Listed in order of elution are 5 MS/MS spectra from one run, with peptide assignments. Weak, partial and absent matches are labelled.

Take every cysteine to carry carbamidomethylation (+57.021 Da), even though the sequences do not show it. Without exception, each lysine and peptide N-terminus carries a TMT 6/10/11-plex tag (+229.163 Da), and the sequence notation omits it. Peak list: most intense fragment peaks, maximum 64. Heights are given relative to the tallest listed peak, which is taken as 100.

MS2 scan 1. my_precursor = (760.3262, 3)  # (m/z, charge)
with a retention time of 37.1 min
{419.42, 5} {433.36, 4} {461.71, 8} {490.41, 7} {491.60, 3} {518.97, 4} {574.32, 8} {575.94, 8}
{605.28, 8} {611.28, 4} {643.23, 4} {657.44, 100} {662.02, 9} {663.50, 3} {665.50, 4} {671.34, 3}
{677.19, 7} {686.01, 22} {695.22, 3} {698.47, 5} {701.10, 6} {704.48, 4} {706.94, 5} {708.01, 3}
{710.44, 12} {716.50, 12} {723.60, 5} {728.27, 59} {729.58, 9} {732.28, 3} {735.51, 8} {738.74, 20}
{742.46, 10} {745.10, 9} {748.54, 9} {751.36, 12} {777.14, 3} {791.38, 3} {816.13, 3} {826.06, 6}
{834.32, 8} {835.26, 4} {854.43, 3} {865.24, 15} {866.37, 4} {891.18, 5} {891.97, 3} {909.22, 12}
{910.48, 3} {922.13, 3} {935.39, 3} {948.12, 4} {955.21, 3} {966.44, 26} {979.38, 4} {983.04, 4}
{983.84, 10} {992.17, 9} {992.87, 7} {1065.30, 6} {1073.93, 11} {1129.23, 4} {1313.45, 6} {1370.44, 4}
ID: NM(+15.99)GGPYGGGNYGPGGSGGSGGYGG
Chance of being right: 0.85
Other candidates: none
PTMs: oxidation on M2
Assignments:
{419.42, 5}(n/a) {433.36, 4}(n/a) {461.71, 8}(n/a) {490.41, 7}(n/a) {491.60, 3}(n/a) {518.97, 4}(n/a) {574.32, 8}(n/a) {575.94, 8}(n/a)
{605.28, 8}(b4) {611.28, 4}(y8) {643.23, 4}(n/a) {657.44, 100}(b11^2+) {662.02, 9}(n/a) {663.50, 3}(n/a) {665.50, 4}(n/a) {671.34, 3}(n/a)
{677.19, 7}(n/a) {686.01, 22}(b12^2+) {695.22, 3}(n/a) {698.47, 5}(n/a) {701.10, 6}(n/a) {704.48, 4}(n/a) {706.94, 5}(n/a) {708.01, 3}(n/a)
{710.44, 12}(n/a) {716.50, 12}(n/a) {723.60, 5}(n/a) {728.27, 59}(n/a) {729.58, 9}(n/a) {732.28, 3}(n/a) {735.51, 8}(n/a) {738.74, 20}(n/a)
{742.46, 10}(n/a) {745.10, 9}(n/a) {748.54, 9}(n/a) {751.36, 12}(n/a) {777.14, 3}(n/a) {791.38, 3}(b15^2+) {816.13, 3}(n/a) {826.06, 6}(n/a)
{834.32, 8}(n/a) {835.26, 4}(n/a) {854.43, 3}(n/a) {865.24, 15}(b6) {866.37, 4}(b6 isotope) {891.18, 5}(n/a) {891.97, 3}(n/a) {909.22, 12}(y12)
{910.48, 3}(n/a) {922.13, 3}(n/a) {935.39, 3}(b19^2+) {948.12, 4}(n/a) {955.21, 3}(n/a) {966.44, 26}(y13) {979.38, 4}(b8) {983.04, 4}(n/a)
{983.84, 10}(b21-H2O^2+ or b21-NH3^2+) {992.17, 9}(b21^2+) {992.87, 7}(n/a) {1065.30, 6}(n/a) {1073.93, 11}(b22^2+) {1129.23, 4}(n/a) {1313.45, 6}(b11) {1370.44, 4}(b12)

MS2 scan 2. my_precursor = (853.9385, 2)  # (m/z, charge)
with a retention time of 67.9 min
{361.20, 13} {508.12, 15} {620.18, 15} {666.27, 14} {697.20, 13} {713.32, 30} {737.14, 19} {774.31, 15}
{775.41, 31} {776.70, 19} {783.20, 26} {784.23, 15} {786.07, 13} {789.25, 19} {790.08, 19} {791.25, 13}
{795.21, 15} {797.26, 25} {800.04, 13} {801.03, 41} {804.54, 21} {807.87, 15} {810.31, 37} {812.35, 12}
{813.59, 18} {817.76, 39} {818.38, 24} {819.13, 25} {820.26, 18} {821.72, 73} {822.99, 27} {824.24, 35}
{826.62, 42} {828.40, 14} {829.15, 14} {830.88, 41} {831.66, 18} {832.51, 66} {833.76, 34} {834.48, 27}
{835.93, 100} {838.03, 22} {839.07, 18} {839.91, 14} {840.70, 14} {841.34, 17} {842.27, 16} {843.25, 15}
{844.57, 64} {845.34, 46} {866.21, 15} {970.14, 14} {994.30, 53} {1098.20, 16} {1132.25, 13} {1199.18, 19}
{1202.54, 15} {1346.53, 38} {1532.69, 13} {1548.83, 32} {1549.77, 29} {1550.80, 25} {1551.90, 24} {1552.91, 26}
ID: MFTQQ(+0.98)QPQELAR
Chance of being right: 0.95
Other candidates: none
PTMs: deamidation on Q5
Assignments:
{361.20, 13}(b1) {508.12, 15}(b2) {620.18, 15}(n/a) {666.27, 14}(n/a) {697.20, 13}(n/a) {713.32, 30}(y6) {737.14, 19}(b4) {774.31, 15}(n/a)
{775.41, 31}(n/a) {776.70, 19}(n/a) {783.20, 26}(n/a) {784.23, 15}(n/a) {786.07, 13}(n/a) {789.25, 19}(n/a) {790.08, 19}(n/a) {791.25, 13}(n/a)
{795.21, 15}(n/a) {797.26, 25}(n/a) {800.04, 13}(n/a) {801.03, 41}(n/a) {804.54, 21}(n/a) {807.87, 15}(n/a) {810.31, 37}(n/a) {812.35, 12}(n/a)
{813.59, 18}(n/a) {817.76, 39}(n/a) {818.38, 24}(n/a) {819.13, 25}(n/a) {820.26, 18}(n/a) {821.72, 73}(n/a) {822.99, 27}(n/a) {824.24, 35}(n/a)
{826.62, 42}(n/a) {828.40, 14}(n/a) {829.15, 14}(n/a) {830.88, 41}(n/a) {831.66, 18}(n/a) {832.51, 66}(n/a) {833.76, 34}(n/a) {834.48, 27}(n/a)
{835.93, 100}(n/a) {838.03, 22}(n/a) {839.07, 18}(n/a) {839.91, 14}(n/a) {840.70, 14}(n/a) {841.34, 17}(y7) {842.27, 16}(n/a) {843.25, 15}(n/a)
{844.57, 64}(prec-H2O^2+) {845.34, 46}(n/a) {866.21, 15}(b5) {970.14, 14}(n/a) {994.30, 53}(b6) {1098.20, 16}(n/a) {1132.25, 13}(n/a) {1199.18, 19}(n/a)
{1202.54, 15}(b8-NH3) {1346.53, 38}(y11) {1532.69, 13}(b11) {1548.83, 32}(n/a) {1549.77, 29}(n/a) {1550.80, 25}(n/a) {1551.90, 24}(n/a) {1552.91, 26}(n/a)

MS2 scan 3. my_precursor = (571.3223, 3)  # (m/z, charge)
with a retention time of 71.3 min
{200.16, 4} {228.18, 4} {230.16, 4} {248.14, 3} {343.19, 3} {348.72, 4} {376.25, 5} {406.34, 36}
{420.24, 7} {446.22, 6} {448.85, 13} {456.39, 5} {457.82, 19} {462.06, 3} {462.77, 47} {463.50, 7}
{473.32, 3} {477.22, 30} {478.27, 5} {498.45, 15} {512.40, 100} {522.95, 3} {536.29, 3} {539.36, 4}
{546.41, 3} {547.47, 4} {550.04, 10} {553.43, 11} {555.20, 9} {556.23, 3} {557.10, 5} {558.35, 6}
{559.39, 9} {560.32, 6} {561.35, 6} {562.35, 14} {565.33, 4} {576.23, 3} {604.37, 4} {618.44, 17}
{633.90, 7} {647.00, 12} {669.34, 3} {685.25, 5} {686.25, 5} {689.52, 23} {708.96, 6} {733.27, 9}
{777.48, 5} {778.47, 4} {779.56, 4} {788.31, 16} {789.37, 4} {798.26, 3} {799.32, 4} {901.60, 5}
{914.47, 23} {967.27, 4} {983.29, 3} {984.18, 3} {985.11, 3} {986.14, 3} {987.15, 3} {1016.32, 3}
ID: SQ(+0.98)IHDIVLVGGSTR
Chance of being right: 0.98
Other candidates: none
PTMs: deamidation on Q2
Assignments:
{200.16, 4}(n/a) {228.18, 4}(n/a) {230.16, 4}(n/a) {248.14, 3}(n/a) {343.19, 3}(n/a) {348.72, 4}(b4^2+) {376.25, 5}(n/a) {406.34, 36}(b5^2+)
{420.24, 7}(y4) {446.22, 6}(b2) {448.85, 13}(n/a) {456.39, 5}(n/a) {457.82, 19}(n/a) {462.06, 3}(n/a) {462.77, 47}(b6^2+) {463.50, 7}(n/a)
{473.32, 3}(n/a) {477.22, 30}(y5) {478.27, 5}(y5 isotope) {498.45, 15}(n/a) {512.40, 100}(b7^2+) {522.95, 3}(n/a) {536.29, 3}(n/a) {539.36, 4}(n/a)
{546.41, 3}(n/a) {547.47, 4}(n/a) {550.04, 10}(n/a) {553.43, 11}(n/a) {555.20, 9}(n/a) {556.23, 3}(n/a) {557.10, 5}(n/a) {558.35, 6}(y6-H2O)
{559.39, 9}(b3) {560.32, 6}(n/a) {561.35, 6}(n/a) {562.35, 14}(n/a) {565.33, 4}(n/a) {576.23, 3}(y6) {604.37, 4}(n/a) {618.44, 17}(b9^2+)
{633.90, 7}(y12^2+) {647.00, 12}(b10^2+) {669.34, 3}(n/a) {685.25, 5}(n/a) {686.25, 5}(n/a) {689.52, 23}(y7 or y13-H2O^2+) {708.96, 6}(n/a) {733.27, 9}(n/a)
{777.48, 5}(n/a) {778.47, 4}(n/a) {779.56, 4}(n/a) {788.31, 16}(n/a) {789.37, 4}(n/a) {798.26, 3}(n/a) {799.32, 4}(n/a) {901.60, 5}(y9)
{914.47, 23}(n/a) {967.27, 4}(n/a) {983.29, 3}(n/a) {984.18, 3}(n/a) {985.11, 3}(n/a) {986.14, 3}(n/a) {987.15, 3}(n/a) {1016.32, 3}(n/a)

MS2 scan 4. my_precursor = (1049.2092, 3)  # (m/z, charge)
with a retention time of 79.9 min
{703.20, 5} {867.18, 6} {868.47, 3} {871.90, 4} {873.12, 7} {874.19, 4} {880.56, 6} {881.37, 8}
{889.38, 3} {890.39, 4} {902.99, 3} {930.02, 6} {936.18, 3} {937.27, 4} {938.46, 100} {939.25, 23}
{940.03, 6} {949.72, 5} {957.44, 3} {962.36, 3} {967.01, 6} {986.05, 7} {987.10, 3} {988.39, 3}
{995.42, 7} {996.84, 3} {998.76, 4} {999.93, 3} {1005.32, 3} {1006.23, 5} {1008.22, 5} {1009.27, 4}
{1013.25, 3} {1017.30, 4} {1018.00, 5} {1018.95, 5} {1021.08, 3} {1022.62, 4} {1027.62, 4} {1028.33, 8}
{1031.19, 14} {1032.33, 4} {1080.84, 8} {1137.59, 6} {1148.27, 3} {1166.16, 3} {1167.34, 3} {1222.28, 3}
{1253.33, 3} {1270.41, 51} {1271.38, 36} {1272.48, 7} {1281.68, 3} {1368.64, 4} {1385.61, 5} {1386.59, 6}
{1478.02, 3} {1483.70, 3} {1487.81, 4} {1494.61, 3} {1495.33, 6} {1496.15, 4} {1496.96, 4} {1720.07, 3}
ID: YTQSNSVCYAKN(+0.98)GQVIGIGAGQQSR
Chance of being right: 0.90
Other candidates: none
PTMs: deamidation on N12
Assignments:
{703.20, 5}(y7) {867.18, 6}(n/a) {868.47, 3}(n/a) {871.90, 4}(n/a) {873.12, 7}(y9) {874.19, 4}(y9 isotope) {880.56, 6}(n/a) {881.37, 8}(b11^2+)
{889.38, 3}(n/a) {890.39, 4}(n/a) {902.99, 3}(n/a) {930.02, 6}(n/a) {936.18, 3}(n/a) {937.27, 4}(n/a) {938.46, 100}(b12^2+) {939.25, 23}(n/a)
{940.03, 6}(n/a) {949.72, 5}(n/a) {957.44, 3}(n/a) {962.36, 3}(n/a) {967.01, 6}(n/a) {986.05, 7}(n/a) {987.10, 3}(n/a) {988.39, 3}(n/a)
{995.42, 7}(n/a) {996.84, 3}(n/a) {998.76, 4}(n/a) {999.93, 3}(n/a) {1005.32, 3}(n/a) {1006.23, 5}(n/a) {1008.22, 5}(n/a) {1009.27, 4}(n/a)
{1013.25, 3}(n/a) {1017.30, 4}(n/a) {1018.00, 5}(n/a) {1018.95, 5}(n/a) {1021.08, 3}(n/a) {1022.62, 4}(n/a) {1027.62, 4}(n/a) {1028.33, 8}(n/a)
{1031.19, 14}(b14^2+) {1032.33, 4}(n/a) {1080.84, 8}(n/a) {1137.59, 6}(n/a) {1148.27, 3}(n/a) {1166.16, 3}(n/a) {1167.34, 3}(n/a) {1222.28, 3}(n/a)
{1253.33, 3}(n/a) {1270.41, 51}(y13) {1271.38, 36}(y13 isotope) {1272.48, 7}(n/a) {1281.68, 3}(n/a) {1368.64, 4}(n/a) {1385.61, 5}(y14) {1386.59, 6}(n/a)
{1478.02, 3}(n/a) {1483.70, 3}(n/a) {1487.81, 4}(n/a) {1494.61, 3}(n/a) {1495.33, 6}(n/a) {1496.15, 4}(n/a) {1496.96, 4}(n/a) {1720.07, 3}(n/a)

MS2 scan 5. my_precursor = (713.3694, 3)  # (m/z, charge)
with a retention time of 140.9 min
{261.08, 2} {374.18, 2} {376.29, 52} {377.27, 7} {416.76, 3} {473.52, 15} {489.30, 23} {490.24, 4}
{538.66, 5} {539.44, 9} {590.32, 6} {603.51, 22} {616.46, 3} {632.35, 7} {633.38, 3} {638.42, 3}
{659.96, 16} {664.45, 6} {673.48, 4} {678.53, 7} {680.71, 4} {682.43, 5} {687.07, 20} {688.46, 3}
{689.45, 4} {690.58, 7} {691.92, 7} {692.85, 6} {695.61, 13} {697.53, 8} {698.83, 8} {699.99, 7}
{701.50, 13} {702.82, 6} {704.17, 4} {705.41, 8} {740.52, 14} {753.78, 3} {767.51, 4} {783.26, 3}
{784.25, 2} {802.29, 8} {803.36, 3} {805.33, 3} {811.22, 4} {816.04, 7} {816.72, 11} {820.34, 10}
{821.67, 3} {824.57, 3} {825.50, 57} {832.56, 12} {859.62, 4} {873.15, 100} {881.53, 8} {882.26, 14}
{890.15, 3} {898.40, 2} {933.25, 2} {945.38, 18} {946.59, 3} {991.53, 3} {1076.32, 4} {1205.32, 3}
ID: CGN(+0.98)QAAIMELDDTLK
Chance of being right: 0.60
Other candidates: CGNQ(+0.98)AAIMELDDTLK [0.35]
Assignments under the best match:
{261.08, 2}(n/a) {374.18, 2}(n/a) {376.29, 52}(y1) {377.27, 7}(y1 isotope) {416.76, 3}(n/a) {473.52, 15}(b7^2+) {489.30, 23}(y2) {490.24, 4}(y2 isotope)
{538.66, 5}(n/a) {539.44, 9}(n/a) {590.32, 6}(y3) {603.51, 22}(b9^2+) {616.46, 3}(n/a) {632.35, 7}(n/a) {633.38, 3}(n/a) {638.42, 3}(n/a)
{659.96, 16}(b10^2+) {664.45, 6}(n/a) {673.48, 4}(n/a) {678.53, 7}(n/a) {680.71, 4}(n/a) {682.43, 5}(n/a) {687.07, 20}(n/a) {688.46, 3}(n/a)
{689.45, 4}(y10^2+) {690.58, 7}(n/a) {691.92, 7}(n/a) {692.85, 6}(n/a) {695.61, 13}(n/a) {697.53, 8}(n/a) {698.83, 8}(n/a) {699.99, 7}(n/a)
{701.50, 13}(n/a) {702.82, 6}(n/a) {704.17, 4}(n/a) {705.41, 8}(y4) {740.52, 14}(n/a) {753.78, 3}(n/a) {767.51, 4}(n/a) {783.26, 3}(n/a)
{784.25, 2}(n/a) {802.29, 8}(n/a) {803.36, 3}(n/a) {805.33, 3}(n/a) {811.22, 4}(n/a) {816.04, 7}(n/a) {816.72, 11}(n/a) {820.34, 10}(y5)
{821.67, 3}(n/a) {824.57, 3}(n/a) {825.50, 57}(b13^2+) {832.56, 12}(n/a) {859.62, 4}(n/a) {873.15, 100}(b14-H2O^2+) {881.53, 8}(n/a) {882.26, 14}(b14^2+)
{890.15, 3}(n/a) {898.40, 2}(n/a) {933.25, 2}(n/a) {945.38, 18}(b7) {946.59, 3}(n/a) {991.53, 3}(n/a) {1076.32, 4}(n/a) {1205.32, 3}(n/a)

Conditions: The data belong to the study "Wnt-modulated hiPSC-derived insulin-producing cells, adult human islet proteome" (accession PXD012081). Organism of origin: Homo sapiens. Conditions of this sample: run type: fraction series; material: hiPSC-derived pancreatic endocrine cells and adult pancreatic islets (mixed in TMT pool); extract: basic pH reversed-phase peptide fraction. Protein digestion was performed with trypsin. MS instrument: Orbitrap Fusion | fragmentation: CID. Fragments were measured at unit resolution, so match them within 0.5 m/z.